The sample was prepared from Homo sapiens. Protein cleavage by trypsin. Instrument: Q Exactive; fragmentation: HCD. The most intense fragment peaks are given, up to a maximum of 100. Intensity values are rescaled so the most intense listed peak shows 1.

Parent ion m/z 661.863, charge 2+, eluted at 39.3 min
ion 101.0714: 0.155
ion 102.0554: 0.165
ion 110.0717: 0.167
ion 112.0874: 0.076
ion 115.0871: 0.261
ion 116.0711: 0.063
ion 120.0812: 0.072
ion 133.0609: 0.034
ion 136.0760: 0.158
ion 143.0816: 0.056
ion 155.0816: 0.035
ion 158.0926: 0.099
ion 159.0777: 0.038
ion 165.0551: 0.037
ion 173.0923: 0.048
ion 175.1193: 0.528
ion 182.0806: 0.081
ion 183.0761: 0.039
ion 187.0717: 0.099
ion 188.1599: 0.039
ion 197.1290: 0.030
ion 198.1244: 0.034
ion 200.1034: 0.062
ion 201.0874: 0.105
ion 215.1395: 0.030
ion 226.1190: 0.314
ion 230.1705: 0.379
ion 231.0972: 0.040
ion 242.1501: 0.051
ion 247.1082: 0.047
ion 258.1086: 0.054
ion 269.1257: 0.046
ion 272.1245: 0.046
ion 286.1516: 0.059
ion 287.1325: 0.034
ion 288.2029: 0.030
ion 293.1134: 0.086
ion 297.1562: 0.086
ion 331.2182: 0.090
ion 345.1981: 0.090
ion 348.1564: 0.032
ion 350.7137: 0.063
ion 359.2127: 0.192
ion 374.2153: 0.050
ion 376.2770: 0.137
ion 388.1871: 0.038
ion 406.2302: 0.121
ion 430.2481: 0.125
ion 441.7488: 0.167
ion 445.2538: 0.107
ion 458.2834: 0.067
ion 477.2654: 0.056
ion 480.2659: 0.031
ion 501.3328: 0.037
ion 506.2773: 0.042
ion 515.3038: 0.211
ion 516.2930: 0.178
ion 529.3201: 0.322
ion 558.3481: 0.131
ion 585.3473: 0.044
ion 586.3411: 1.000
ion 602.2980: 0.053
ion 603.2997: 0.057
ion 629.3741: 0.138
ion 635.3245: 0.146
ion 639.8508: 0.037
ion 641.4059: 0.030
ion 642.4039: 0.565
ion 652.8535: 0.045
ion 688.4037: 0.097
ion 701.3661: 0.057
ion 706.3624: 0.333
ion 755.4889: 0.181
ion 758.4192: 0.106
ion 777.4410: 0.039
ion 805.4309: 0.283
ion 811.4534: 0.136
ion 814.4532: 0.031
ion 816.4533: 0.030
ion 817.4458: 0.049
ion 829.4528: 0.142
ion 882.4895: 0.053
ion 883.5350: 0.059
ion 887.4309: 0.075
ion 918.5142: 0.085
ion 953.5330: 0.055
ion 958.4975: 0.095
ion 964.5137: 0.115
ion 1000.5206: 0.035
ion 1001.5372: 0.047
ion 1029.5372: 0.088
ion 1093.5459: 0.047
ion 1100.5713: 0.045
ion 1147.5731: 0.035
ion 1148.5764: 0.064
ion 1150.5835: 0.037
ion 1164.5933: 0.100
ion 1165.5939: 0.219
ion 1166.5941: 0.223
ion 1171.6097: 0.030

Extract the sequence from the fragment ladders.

For the precursor at m/z 661.863 in charge state 2+, the neutral mass is 1321.711 Da.

y ladder as read from the C-terminus, with water plus a proton (19.018) as the base:
y1 175.1193: +156.1015 = R
y? 688.4037: +513.2844 = a gap that this step does not resolve
y? 817.4458: +129.0421 = E
y? 964.5137: +147.0679 = F
Difference between MH+ and the last y ion: 358.21 = E with the terminal +229.16

b-ion ladder, read starting at the N-terminus, from a single proton (1.007):
b1 359.2127: +358.2054 = E with the terminal +229.16
b2 506.2773: +147.0646 = F
b3 635.3245: +129.0472 = E
b4 706.3624: +71.0379 = A
b5 805.4309: +99.0685 = V
b6 918.5142: +113.0833 = L/I
Remaining mass between the last b ion and MH+ - H2O: 386.19 = a gap that this step does not resolve

Joining the ladders at b 918.5142 and y 175.1193: 230.09 = a mass that would fit E + T, or M + V

Partial sequence: (tmt)-EFEAVL[gap 230.09]R. I and L are not distinguished.

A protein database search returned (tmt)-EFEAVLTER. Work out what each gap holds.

230.09: TE, 230.090 by calculation
Peptide mass: 1321.708 Da (calculated).

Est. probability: 0.99
Peak labels:
102.0554 immonium E
112.0874 immonium R-NH3
120.0812 immonium F
158.0926 y(1)-NH3
175.1193 y(1)
230.1705 intact tag
286.1516 y(2)-H2O
287.1325 y(2)-NH3
331.2182 a(1)
348.1564 internal FEA
359.2127 b(1)
388.1871 y(3)-NH3
506.2773 b(2)
635.3245 b(3)
652.8535 prec-H2O++
688.4037 y(6)
706.3624 b(4)
777.4410 a(5)
805.4309 b(5)
817.4458 y(7)
918.5142 b(6)
964.5137 y(8)
Likely co-fragmented peptide: (tmt)-DLGAPQAAAEAELAAAQR, charge 3, m/z 661.36; its peaks: y(3) 374.2153, y(4) 445.2538, b(2) 458.2834, b(3) 515.3038, y(5) 516.2930, b(4) 586.3411, y(6) 629.3741, y(7) 758.4192, b(6) 811.4534, y(8) 829.4528, b(7) 882.4895, b(8) 953.5330, y(9) 958.4975, y(10) 1029.5372, y(11) 1100.5713, y(12) 1171.6097